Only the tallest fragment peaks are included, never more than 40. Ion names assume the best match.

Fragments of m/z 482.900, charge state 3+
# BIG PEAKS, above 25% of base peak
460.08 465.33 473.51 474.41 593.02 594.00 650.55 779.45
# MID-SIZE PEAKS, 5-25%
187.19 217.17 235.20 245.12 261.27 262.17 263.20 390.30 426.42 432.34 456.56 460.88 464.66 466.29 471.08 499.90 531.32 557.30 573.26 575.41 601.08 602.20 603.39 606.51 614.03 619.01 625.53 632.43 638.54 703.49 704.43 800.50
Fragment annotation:
* 261.27 = y2 +NK
* 602.20 = y5 +IID
* 456.56 = y8^2+ +THA
* 499.90 = y9^2+ +S
* 557.30 = y10^2+ +D
* 593.02 = y11^2+ +A
* 650.55 = y12^2+ +D
* 263.20 = b2 +FD
* 235.20 = a2
* 245.12 = b2-H2O or y4^2+
Shortlist:
* FDADSTHAIIDNK | high
Modified residues: none
Molecular formula: C62H95N17O23
Theoretical neutral mass: 1445.6787 Da
Intensity explained: 31%
Order taken from the database: T6-A8, I9-D11, N12-K13

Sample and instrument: Species in the dataset: Bathymodiolus thermophilus and Bathymodiolus azoricus. The sample: material: gill tissue. enzyme=trypsin. Fragment m/z values are accurate only to about 0.5.